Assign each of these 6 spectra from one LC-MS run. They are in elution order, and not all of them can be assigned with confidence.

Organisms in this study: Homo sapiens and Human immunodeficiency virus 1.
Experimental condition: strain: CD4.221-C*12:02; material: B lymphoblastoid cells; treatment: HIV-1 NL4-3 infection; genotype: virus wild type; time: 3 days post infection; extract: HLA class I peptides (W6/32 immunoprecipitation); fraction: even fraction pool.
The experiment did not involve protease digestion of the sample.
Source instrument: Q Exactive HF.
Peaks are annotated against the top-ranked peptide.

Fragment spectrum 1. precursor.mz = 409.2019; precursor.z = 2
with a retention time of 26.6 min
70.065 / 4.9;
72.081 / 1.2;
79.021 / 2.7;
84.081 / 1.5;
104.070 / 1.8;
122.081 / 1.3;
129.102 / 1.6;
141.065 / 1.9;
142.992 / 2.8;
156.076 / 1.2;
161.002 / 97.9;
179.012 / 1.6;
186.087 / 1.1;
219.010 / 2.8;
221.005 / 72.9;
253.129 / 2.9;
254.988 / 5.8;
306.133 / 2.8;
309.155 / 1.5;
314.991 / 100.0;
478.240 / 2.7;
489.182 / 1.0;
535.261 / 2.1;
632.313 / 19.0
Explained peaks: y1 at 156.076 | y2 at 253.129 | y4 at 478.240 | y5 at 535.261 | y6 at 632.313 | b3 at 186.087 | immonium P at 70.065
Best match: GGAPGPQPH (0.90)
Calculated monoisotopic mass: 816.3879 Da; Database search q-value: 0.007; Observed mass: 816.389 Da

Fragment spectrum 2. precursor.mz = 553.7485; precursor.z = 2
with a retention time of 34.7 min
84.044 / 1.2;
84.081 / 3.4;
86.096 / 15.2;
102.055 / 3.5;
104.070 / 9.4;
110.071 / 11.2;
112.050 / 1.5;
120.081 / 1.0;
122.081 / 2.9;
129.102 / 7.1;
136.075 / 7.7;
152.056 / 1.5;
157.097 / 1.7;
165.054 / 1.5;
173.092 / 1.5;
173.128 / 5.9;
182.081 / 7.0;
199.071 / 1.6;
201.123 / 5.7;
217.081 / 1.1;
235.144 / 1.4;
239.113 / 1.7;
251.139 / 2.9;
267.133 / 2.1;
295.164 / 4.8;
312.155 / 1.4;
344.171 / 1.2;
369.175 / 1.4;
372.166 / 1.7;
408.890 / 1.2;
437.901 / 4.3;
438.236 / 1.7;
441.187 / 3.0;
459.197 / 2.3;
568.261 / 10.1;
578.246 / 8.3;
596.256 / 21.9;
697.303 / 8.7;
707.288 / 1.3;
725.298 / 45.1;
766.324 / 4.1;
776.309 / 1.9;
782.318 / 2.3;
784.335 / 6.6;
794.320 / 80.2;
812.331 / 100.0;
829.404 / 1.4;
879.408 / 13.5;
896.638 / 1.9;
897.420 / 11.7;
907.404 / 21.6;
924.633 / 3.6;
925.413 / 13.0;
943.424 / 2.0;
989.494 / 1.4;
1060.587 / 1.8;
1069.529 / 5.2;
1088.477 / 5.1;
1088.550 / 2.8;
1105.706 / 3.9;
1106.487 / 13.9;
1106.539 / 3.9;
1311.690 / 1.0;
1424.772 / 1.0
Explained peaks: no ion series assigned
Best match: no peptide assigned
Observed mass: 1105.482 Da

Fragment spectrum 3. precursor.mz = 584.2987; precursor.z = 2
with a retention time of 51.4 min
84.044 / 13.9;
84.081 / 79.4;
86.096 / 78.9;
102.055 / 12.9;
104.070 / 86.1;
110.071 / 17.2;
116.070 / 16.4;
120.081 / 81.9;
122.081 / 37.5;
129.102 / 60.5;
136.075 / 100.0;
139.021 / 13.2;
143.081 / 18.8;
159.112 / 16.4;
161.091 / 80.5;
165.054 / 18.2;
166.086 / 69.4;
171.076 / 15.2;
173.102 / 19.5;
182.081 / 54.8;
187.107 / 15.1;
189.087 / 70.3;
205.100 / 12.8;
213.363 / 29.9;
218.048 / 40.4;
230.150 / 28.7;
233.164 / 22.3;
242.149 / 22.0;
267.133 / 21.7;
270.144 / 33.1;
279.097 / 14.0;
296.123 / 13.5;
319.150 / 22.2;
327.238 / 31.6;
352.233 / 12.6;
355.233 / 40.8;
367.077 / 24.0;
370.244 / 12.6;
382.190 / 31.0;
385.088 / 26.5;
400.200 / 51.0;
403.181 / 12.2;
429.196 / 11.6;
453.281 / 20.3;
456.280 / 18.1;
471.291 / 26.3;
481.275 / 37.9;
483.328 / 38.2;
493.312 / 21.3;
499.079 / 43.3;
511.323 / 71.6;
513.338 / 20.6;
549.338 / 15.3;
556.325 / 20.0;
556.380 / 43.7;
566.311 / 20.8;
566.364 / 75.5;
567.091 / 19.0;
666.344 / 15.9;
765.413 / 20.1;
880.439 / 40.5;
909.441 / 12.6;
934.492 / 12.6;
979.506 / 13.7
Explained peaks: y1 at 182.081 | y2 at 296.123 | y5 at 666.344 | y6 at 765.413 | y7 at 880.439 | y8 at 979.506 | b2 at 189.087 | b4 at 403.181 | y2-NH3 at 279.097 | b2-H2O at 171.076 | b3-H2O at 270.144 | a2 at 161.091 | internal DVKL at 456.280 | immonium E-H2O at 84.044 | immonium K-NH3 at 84.081 | immonium L/I at 86.096 | immonium E at 102.055 | immonium Y at 136.075
Best match: TSVDVKLENY (0.99)
Calculated monoisotopic mass: 1166.5819 Da; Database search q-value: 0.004; Observed mass: 1166.583 Da

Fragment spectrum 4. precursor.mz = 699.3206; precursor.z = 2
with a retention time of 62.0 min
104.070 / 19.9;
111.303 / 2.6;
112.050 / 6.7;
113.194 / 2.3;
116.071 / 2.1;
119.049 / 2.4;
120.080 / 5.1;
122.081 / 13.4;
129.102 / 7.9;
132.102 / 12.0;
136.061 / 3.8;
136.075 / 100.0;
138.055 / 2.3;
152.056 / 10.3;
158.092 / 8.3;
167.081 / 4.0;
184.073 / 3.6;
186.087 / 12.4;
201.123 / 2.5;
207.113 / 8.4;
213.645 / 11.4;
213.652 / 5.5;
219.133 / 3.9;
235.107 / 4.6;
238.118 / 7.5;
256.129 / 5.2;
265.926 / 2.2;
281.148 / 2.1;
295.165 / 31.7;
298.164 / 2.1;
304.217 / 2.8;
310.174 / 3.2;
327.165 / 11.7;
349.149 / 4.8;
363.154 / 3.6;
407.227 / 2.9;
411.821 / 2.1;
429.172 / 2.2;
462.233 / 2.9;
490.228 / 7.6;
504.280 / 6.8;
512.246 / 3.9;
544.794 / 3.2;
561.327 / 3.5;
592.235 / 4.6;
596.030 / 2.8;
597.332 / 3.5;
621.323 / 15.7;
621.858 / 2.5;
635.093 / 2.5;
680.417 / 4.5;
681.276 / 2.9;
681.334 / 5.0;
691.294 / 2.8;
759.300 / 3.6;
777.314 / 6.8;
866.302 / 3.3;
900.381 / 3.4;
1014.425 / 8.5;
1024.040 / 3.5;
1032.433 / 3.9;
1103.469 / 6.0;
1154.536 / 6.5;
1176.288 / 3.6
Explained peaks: y1 at 132.102 | y2 at 295.165 | y6 at 621.323 | b2 at 186.087 | b3 at 349.149 | b6 at 592.235 | b8 at 777.314 | b11 at 1032.433 | b12 at 1103.469 | b8-H2O at 759.300 | b11-H2O at 1014.425 | a2 at 158.092 | internal AY-CO at 207.113 | internal AY at 235.107 | internal PSA-H2O at 238.118 | internal PSA at 256.129 | internal PSAA at 327.165 | internal PSAAY at 490.228 | immonium Y at 136.075
Best match: NAYDGAGQPSAAYL (0.98)
Calculated monoisotopic mass: 1396.6259 Da; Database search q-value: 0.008; Observed mass: 1396.627 Da

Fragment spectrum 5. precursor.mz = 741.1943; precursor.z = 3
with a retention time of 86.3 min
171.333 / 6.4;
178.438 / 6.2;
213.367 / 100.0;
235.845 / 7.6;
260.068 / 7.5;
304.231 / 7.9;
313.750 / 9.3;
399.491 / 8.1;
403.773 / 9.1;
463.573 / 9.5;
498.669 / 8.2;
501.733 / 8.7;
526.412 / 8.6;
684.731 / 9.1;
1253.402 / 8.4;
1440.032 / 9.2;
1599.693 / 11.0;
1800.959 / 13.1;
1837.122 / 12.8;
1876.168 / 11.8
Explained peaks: no ion series assigned
Best match: unidentified
Observed mass: 2220.561 Da

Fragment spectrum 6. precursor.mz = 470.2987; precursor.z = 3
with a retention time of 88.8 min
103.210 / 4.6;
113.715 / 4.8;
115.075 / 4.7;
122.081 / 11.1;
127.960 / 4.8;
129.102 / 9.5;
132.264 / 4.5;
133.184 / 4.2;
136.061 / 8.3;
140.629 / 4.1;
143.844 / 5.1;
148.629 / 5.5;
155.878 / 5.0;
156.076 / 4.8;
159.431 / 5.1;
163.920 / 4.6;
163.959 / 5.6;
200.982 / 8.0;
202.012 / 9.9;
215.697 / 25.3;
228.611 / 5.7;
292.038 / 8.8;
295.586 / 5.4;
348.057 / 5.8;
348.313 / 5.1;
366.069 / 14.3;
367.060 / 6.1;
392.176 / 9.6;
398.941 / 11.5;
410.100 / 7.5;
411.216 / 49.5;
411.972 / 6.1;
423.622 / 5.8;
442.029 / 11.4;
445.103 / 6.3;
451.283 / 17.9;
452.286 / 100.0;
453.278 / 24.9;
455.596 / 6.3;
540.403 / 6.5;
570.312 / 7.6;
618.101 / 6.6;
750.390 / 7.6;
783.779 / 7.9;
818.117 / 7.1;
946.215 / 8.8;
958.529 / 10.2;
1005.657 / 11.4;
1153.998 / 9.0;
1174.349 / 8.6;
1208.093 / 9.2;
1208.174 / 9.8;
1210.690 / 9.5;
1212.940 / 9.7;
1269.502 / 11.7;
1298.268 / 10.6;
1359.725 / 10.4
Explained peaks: no ion series assigned
Best match: no reliable match
Observed mass: 1407.874 Da